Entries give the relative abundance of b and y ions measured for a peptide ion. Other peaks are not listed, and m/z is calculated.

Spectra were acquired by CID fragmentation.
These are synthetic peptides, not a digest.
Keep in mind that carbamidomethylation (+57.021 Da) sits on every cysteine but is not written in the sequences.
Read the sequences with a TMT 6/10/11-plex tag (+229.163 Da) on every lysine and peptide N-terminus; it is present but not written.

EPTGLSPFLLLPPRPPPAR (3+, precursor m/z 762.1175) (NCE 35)
(343.209,2) [y3];
(359.213,18) [b1];
(444.264,5) [y8++];
(456.266,3) [b2];
(500.806,1) [y9++];
(537.314,11) [y5];
(557.313,2) [b3];
(613.890,2) [y11++];
(614.335,4) [b4];
(687.424,4) [y12++];
(693.415,4) [y6];
(727.419,15) [b5];
(735.951,14) [y13++];
(779.467,5) [y14++];
(790.468,2) [y7];
(814.451,11) [b6];
(836.009,4) [y15++];
(864.520,3) [y16++];
(874.519,7) [b14++];
(887.521,8) [y8];
(911.504,1) [b7];
(915.043,3) [y17++];
(923.045,1) [b15++];
(963.570,100) [y18++];
(971.572,2) [b16++];
(1000.605,2) [y9];
(1020.098,3) [b17++];
(1055.617,22) [b18++];
(1058.572,5) [b8];
(1113.689,1) [y10];
(1171.656,3) [b9];
(1284.740,3) [b10];
(1397.824,4) [b11]

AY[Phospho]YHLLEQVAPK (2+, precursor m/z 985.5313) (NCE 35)
(301.207,2) [b1];
(376.276,27) [y1];
(473.328,100) [y2];
(544.366,39) [y3];
(600.289,2) [b7++];
(632.385,1) [y9++];
(643.434,10) [y4];
(664.318,4) [b8++];
(707.300,8) [b3];
(713.852,1) [b9++];
(749.371,4) [b10++];
(771.493,17) [y5];
(797.897,2) [b11++];
(835.431,4) [y11++];
(844.359,15) [b4];
(900.535,22) [y6];
(957.443,42) [b5];
(1013.619,19) [y7];
(1070.527,21) [b6];
(1126.703,11) [y8];
(1199.570,26) [b7];
(1263.762,10) [y9];
(1327.629,14) [b8];
(1426.826,37) [y10];
(1497.734,56) [b10];
(1594.787,4) [b11];
(1669.855,1) [y11]

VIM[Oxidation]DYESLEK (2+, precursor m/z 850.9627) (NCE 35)
(329.239,9) [b1];
(376.276,11) [y1];
(442.323,8) [b2];
(505.318,5) [y2];
(589.358,1) [b3];
(618.402,4) [y3];
(704.385,100) [b4];
(705.434,24) [y4];
(834.477,5) [y5];
(867.448,2) [b5];
(996.491,7) [b6];
(997.540,35) [y6];
(1083.523,2) [b7];
(1112.567,6) [y7];
(1196.607,5) [b8];
(1259.603,5) [y8];
(1325.650,6) [b9];
(1372.687,7) [y9]

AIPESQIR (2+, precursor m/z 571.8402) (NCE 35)
(175.119,7) [y1];
(288.203,2) [y2];
(301.207,51) [b1];
(365.198,2) [y6++];
(414.291,75) [b2];
(416.262,2) [y3];
(503.294,72) [y4];
(511.344,1) [b3];
(632.336,2) [y5];
(640.387,63) [b4];
(727.419,7) [b5];
(729.389,100) [y6];
(842.473,26) [y7];
(855.477,29) [b6];
(968.561,17) [b7]

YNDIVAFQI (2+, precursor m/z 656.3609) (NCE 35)
(260.160,18) [y2];
(407.229,15) [y3];
(478.266,16) [y4];
(507.276,3) [b2];
(577.334,16) [y5];
(622.303,2) [b3];
(735.387,18) [b4];
(834.456,59) [b5];
(905.493,100) [b6];
(1052.561,52) [b7]

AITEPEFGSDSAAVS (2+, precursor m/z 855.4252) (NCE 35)
(414.291,20) [b2];
(636.284,10) [y7];
(644.382,100) [b4];
(870.477,30) [b6];
(1017.545,40) [b7];
(1066.469,30) [y11];
(1296.559,10) [y13];
(1434.695,10) [b12]

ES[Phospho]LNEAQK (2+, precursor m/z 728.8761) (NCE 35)
(359.213,39) [b1];
(376.276,77) [y1];
(409.732,2) [y5++];
(466.274,1) [y6++];
(504.334,29) [y2];
(526.211,24) [b2];
(575.371,78) [y3];
(639.295,12) [b3];
(704.414,38) [y4];
(753.338,17) [b4];
(818.457,60) [y5];
(882.381,37) [b5];
(931.541,100) [y6];
(953.418,23) [b6];
(1081.476,22) [b7];
(1098.539,17) [y7]

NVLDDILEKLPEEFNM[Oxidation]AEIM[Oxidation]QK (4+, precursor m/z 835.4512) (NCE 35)
(326.189,4) [y3++];
(376.276,16) [y1];
(382.731,7) [y4++];
(447.252,2) [y5++];
(482.770,2) [y6++];
(504.334,18) [y2];
(556.366,3) [b3];
(613.310,2) [y8++];
(651.370,29) [y3];
(671.393,3) [b4];
(686.844,3) [y9++];
(733.392,2) [y14+++];
(749.948,20) [b9++];
(751.365,2) [y10++];
(764.454,18) [y4];
(776.406,2) [y15+++];
(786.419,7) [b5];
(806.490,100) [b10++];
(814.100,21) [y16+++];
(815.886,11) [y11++];
(851.795,3) [y17+++];
(855.016,2) [b11++];
(864.413,9) [y12++];
(890.137,1) [y18+++];
(893.496,8) [y5];
(899.504,4) [b6];
(919.537,9) [b12++];
(920.955,4) [y13++];
(928.480,2) [y19+++];
(964.534,13) [y6];
(966.174,3) [y20+++];
(984.059,13) [b13++];
(999.197,3) [y21+++];
(1012.588,2) [b7];
(1057.593,14) [b14++];
(1099.584,2) [y14++];
(1111.569,1) [y7];
(1114.614,10) [b15++];
(1141.630,1) [b8];
(1188.132,11) [b16++];
(1223.651,13) [b17++];
(1225.612,3) [y8];
(1288.172,28) [b18++];
(1344.714,13) [b19++];
(1418.232,2) [b20++]

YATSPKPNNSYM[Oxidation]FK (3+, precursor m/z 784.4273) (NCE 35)
(553.834,67) [b6++];
(652.350,17) [b4];
(659.382,17) [b8++];
(716.403,17) [b9++];
(749.403,100) [b5];
(759.919,33) [b10++];
(841.451,17) [b11++];
(850.466,33) [y10++];
(980.024,33) [y13++]

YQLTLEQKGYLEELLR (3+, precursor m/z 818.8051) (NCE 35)
(288.203,100) [y2];
(393.234,21) [b1];
(401.287,7) [y3];
(521.292,7) [b2];
(530.330,14) [y4];
(634.376,7) [b3];
(731.937,21) [b8++];
(735.424,14) [b4];
(739.432,36) [y10++];
(760.448,7) [b9++];
(803.954,14) [y11++];
(841.980,14) [b10++];
(860.496,21) [y12++];
(898.522,7) [b11++];
(911.020,29) [y13++];
(963.043,14) [b12++];
(967.562,14) [y14++];
(977.551,14) [b6];
(992.541,14) [y8];
(1027.564,36) [b13++];
(1031.591,7) [y15++];
(1140.648,21) [b15++]

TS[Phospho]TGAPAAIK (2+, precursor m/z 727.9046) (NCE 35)
(331.218,27) [b1];
(364.747,2) [y5++];
(376.276,87) [y1];
(400.266,68) [y6++];
(489.360,46) [y2];
(498.216,16) [b2];
(560.397,48) [y3];
(599.264,6) [b3];
(631.434,12) [y4];
(656.285,35) [b4];
(728.487,5) [y5];
(799.524,26) [y6];
(824.375,2) [b6];
(856.545,62) [y7];
(895.412,13) [b7];
(957.593,100) [y8];
(966.450,11) [b8];
(1079.534,26) [b9];
(1124.591,4) [y9]

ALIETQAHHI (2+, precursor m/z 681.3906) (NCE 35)
(269.161,9) [y2];
(301.207,2) [b1];
(406.220,2) [y3];
(414.291,2) [b2];
(477.257,1) [y4];
(527.375,3) [b3];
(547.314,23) [b8++];
(615.843,100) [b9++];
(656.418,6) [b4];
(706.363,3) [y6];
(757.466,2) [b5];
(835.406,1) [y7];
(885.524,6) [b6];
(948.490,2) [y8];
(956.561,18) [b7];
(1061.574,3) [y9];
(1093.620,21) [b8]

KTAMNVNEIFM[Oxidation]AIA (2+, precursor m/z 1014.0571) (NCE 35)
(587.428,2) [b1];
(609.357,3) [b7++];
(673.879,23) [b8++];
(730.421,29) [b9++];
(759.513,2) [b3];
(803.955,33) [b10++];
(877.473,87) [b11++];
(890.553,4) [b4];
(912.991,100) [b12++];
(924.450,2) [y8];
(969.533,82) [b13++];
(1004.596,1) [b5];
(1103.665,7) [b6];
(1217.708,4) [b7];
(1346.750,7) [b8];
(1459.834,15) [b9];
(1606.903,5) [b10]

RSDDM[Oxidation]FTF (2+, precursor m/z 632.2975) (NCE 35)
(267.134,13) [y2];
(352.182,63) [b4++];
(386.271,6) [b1];
(414.202,3) [y3];
(425.700,16) [b5++];
(473.303,2) [b2];
(499.234,21) [b6++];
(549.758,37) [b7++];
(561.238,19) [y4];
(588.330,57) [b3];
(676.265,6) [y5];
(703.357,100) [b4];
(850.393,3) [b5];
(997.461,9) [b6];
(1098.509,2) [b7]